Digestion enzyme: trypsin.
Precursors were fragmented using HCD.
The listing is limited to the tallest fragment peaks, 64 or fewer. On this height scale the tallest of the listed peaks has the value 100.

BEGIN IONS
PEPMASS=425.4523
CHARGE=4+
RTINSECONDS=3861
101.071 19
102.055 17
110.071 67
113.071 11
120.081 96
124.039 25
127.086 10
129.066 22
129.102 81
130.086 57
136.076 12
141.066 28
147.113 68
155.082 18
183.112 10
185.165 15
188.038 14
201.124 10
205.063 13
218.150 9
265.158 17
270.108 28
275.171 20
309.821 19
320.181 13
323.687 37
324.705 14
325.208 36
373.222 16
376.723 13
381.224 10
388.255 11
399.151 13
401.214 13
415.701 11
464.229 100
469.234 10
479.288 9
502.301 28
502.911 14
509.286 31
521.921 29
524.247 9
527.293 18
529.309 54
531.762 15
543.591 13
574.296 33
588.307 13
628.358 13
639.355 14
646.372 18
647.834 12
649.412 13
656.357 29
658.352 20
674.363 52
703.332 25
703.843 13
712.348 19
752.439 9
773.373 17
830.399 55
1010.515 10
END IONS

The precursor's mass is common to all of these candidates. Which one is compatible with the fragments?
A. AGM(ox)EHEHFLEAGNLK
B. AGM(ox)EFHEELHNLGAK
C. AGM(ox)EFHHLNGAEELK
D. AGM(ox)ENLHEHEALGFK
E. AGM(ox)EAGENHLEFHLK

(B)

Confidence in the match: very strong
Labelled peaks:
101.071	a2
102.055	Imm-E
110.071	Imm-H
120.081	Imm-F
129.066	b2
129.102	y1-H2O
130.086	y1-NH3
147.113	y1
201.124	y2-NH3
218.150	y2
275.171	y3
320.181	y6^2+
376.723	y7^2+
388.255	y4
502.301	y5
524.247	y13^3+
574.296	y10^2+
639.355	y6
647.834	y11^2+
703.843	y12-NH3^2+
712.348	y12^2+
752.439	y7
1010.515	y9